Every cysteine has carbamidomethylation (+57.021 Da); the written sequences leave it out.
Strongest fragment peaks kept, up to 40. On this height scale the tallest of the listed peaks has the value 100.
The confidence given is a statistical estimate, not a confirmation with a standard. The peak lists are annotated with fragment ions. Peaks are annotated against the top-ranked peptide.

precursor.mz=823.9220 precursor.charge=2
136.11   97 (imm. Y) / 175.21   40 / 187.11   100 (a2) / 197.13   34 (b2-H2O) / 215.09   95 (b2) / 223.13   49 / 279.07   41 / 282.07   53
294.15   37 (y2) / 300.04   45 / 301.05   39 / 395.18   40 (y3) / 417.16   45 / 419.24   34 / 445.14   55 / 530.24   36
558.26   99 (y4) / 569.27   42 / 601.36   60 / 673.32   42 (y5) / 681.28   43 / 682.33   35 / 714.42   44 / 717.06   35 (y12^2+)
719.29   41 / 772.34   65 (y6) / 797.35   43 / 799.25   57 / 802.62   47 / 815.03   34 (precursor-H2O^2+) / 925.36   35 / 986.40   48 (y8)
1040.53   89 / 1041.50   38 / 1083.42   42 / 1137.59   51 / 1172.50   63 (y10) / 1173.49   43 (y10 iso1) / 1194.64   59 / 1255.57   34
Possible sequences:
1. TLIM[+15.9949]GETLVDYTFK	secure, 99%
Molecular formula: C75H119N15O24S
Calculated monoisotopic mass: 1645.8273 Da
Precursor error: +1.3 ppm
Intensity explained: 41%
Cleavages seen: 8 of 13
From protein: Uncharacterized protein (Tery_0153, Q11A26)
Residues: 152-165
Observed mass: 1645.829 Da

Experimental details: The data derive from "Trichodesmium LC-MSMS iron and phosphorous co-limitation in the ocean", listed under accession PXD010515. The sample was obtained from Trichodesmium erythraeum IMS101. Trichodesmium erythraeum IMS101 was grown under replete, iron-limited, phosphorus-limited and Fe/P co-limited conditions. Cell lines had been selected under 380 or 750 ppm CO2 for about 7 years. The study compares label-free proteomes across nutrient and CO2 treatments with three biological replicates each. Recorded for this sample: strain: IMS101. Proteins were cut into peptides with trypsin. Run on Orbitrap Fusion. MS2 resolution: low (0.5 m/z tolerance).